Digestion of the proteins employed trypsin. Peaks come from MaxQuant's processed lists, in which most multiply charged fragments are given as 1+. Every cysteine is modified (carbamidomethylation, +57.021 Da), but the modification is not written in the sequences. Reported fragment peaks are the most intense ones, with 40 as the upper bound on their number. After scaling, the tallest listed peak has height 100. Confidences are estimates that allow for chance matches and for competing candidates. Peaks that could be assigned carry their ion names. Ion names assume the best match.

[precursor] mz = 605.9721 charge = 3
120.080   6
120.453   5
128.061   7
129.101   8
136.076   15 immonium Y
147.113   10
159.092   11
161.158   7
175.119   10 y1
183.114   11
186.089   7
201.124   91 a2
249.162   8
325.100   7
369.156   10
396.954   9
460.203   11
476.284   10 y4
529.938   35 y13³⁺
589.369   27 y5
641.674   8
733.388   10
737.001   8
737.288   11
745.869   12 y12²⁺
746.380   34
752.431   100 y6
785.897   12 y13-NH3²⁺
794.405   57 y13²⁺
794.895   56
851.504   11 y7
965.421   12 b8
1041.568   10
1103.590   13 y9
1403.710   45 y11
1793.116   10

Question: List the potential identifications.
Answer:
  EVPSHYDHVYLTLSR (prob. 99%)